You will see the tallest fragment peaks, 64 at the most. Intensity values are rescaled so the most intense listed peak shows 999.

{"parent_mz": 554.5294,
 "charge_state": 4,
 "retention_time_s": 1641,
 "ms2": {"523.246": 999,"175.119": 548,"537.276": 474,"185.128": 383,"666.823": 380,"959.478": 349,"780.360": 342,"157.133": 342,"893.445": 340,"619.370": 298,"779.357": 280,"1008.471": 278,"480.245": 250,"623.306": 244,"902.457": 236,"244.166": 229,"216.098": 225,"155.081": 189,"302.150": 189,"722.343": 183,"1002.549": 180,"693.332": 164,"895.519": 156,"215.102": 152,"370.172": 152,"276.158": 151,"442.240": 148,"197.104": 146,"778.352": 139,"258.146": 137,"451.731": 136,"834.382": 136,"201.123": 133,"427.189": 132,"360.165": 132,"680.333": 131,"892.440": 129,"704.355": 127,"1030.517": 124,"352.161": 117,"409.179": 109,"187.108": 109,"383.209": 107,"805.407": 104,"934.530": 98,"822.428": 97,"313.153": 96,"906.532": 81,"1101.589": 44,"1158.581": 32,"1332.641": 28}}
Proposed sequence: LALSQNQQSSGAAGPTGKNEEK
How sure: strong
PTMs: none
Chemical formula: C90H151N29O36
Monoisotopic mass: 2214.0877 Da
Bonds covered: 10 of 21
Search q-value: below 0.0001
Species: Mus musculus
Ions assigned: 157.133 is a(2); 185.128 is b(2); 216.098 is SGA internal; 258.146 is y(2)-18; 276.158 is y(2); 313.153 is GPTG internal; 451.731 is y(8)^2; 480.245 is y(9)^2; 623.306 is y(13)^2; 666.823 is y(14)^2; 704.355 is y(6); 722.343 is y(15)-17^2; 805.407 is y(7); 902.457 is y(8); 959.478 is y(9); 1030.517 is y(10); 1158.581 is y(12); 1332.641 is y(14)

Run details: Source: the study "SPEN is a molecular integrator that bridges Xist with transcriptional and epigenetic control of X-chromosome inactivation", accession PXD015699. Material from Mus musculus was analysed. The peptides come from proteins digested with trypsin. Spectra from Q Exactive HF-X, fragmentation method HCD.